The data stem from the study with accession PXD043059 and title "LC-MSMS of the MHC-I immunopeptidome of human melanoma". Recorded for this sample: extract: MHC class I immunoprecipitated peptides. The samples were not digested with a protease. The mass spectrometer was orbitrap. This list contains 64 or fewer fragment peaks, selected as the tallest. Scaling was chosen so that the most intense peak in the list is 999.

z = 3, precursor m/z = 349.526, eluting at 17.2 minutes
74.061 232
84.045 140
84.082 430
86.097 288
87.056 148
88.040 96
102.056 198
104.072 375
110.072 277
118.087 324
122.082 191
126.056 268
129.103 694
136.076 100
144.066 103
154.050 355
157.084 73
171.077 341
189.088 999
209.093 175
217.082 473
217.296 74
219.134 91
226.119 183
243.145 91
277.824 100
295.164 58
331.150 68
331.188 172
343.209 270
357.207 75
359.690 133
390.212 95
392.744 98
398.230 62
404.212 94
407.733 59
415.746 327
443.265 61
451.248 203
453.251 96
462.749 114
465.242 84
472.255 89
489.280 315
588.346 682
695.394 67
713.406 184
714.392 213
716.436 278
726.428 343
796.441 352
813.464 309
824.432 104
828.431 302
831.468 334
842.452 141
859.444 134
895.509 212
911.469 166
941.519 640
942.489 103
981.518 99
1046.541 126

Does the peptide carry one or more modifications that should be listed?
No, none.

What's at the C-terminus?
Valine, i.e. V.

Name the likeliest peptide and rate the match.
SENKVRNTV - 99%

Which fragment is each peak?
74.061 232 imm T
84.045 140 imm E-18
84.082 430 imm K-17
86.097 288 unassigned
87.056 148 imm N
88.040 96 unassigned
102.056 198 imm E
104.072 375 unassigned
110.072 277 unassigned
118.087 324 y_1
122.082 191 unassigned
126.056 268 unassigned
129.103 694 unassigned
136.076 100 unassigned
144.066 103 unassigned
154.050 355 unassigned
157.084 73 unassigned
171.077 341 unassigned
189.088 999 a_2
209.093 175 unassigned
217.082 473 b_2
217.296 74 unassigned
219.134 91 y_2
226.119 183 unassigned
243.145 91 unassigned
277.824 100 unassigned
295.164 58 unassigned
331.150 68 unassigned
331.188 172 unassigned
343.209 270 unassigned
357.207 75 unassigned
359.690 133 unassigned
390.212 95 unassigned
392.744 98 unassigned
398.230 62 unassigned
404.212 94 unassigned
407.733 59 unassigned
415.746 327 y_7^2+
443.265 61 unassigned
451.248 203 unassigned
453.251 96 unassigned
462.749 114 unassigned
465.242 84 b_8^2+
472.255 89 y_4-17
489.280 315 y_4
588.346 682 y_5
695.394 67 unassigned
713.406 184 unassigned
714.392 213 b_6
716.436 278 y_6
726.428 343 unassigned
796.441 352 unassigned
813.464 309 y_7-17
824.432 104 unassigned
828.431 302 b_7
831.468 334 unassigned
842.452 141 unassigned
859.444 134 unassigned
895.509 212 unassigned
911.469 166 b_8-18
941.519 640 y_8-18
942.489 103 y_8-17
981.518 99 unassigned
1046.541 126 unassigned

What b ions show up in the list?
b2, b6, b7 and b8.